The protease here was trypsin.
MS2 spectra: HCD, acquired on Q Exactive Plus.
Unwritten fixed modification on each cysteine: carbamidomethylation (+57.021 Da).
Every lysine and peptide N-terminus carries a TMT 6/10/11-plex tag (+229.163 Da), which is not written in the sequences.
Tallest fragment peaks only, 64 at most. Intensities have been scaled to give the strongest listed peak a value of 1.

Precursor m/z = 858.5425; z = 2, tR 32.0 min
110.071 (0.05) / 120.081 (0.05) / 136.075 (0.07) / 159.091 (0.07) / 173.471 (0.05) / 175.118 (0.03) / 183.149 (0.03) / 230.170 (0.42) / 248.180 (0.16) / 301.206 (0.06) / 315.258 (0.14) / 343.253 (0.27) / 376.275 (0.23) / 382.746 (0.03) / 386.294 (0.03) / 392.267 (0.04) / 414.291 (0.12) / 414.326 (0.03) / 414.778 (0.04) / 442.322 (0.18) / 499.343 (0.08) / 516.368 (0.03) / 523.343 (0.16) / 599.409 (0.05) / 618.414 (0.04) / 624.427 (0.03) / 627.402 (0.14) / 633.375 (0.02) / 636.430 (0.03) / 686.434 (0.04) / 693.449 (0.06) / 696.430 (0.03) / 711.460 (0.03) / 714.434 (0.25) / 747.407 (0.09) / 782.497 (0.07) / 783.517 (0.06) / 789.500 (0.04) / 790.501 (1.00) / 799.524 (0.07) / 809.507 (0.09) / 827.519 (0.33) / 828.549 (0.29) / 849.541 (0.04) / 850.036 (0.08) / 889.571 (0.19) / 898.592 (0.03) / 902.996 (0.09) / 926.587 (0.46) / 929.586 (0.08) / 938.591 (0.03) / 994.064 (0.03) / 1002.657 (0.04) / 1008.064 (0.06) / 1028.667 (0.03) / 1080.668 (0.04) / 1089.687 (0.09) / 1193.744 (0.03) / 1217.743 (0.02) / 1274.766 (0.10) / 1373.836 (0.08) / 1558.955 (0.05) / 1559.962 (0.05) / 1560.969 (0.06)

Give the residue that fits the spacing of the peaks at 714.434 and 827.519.
The interval measures 113.085 and matches leucine or isoleucine (L/I), residue mass 113.084.

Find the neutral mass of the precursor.
It is 1715.070 Da, since (m/z − 1.00728) × 2 gives that value.

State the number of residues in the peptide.
Length: 12 residues.

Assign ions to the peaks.
376.275 (y1 +K), 523.343 (y2 +F), 636.430 (y3 +I), 693.449 (y4 +G), 790.501 (y5 +P), 889.571 (y6 +V), 1002.657 (y7 +I), 1089.687 (y8 +S), 1217.743 (y9 +Q), 1274.766 (y10 +G), 1373.836 (y11 +V), 343.253 (b1 +I), 442.322 (b2 +V), 499.343 (b3 +G), 627.402 (b4 +Q), 714.434 (b5 +S), 827.519 (b6 +I), 926.587 (b7 +V), 1080.668 (b9 +PG), 1193.744 (b10 +I), 618.414 (y3-H2O), 696.430 (b5-H2O), 809.507 (b6-H2O), 315.258 (a1), 414.326 (a2), 599.409 (a4), 686.434 (a5), 799.524 (a6), 898.592 (a7), 849.541 (parent-H2O²⁺), 850.036 (parent-NH3²⁺), 120.081 (imm F), 230.170 (intact tag)

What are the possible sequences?
IVGQSIVPGIFK (confidence 99%)

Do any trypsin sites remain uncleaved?
Missed sites: 0.

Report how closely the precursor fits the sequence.
Error in ppm: -2.7 (calculated m/z 858.5448).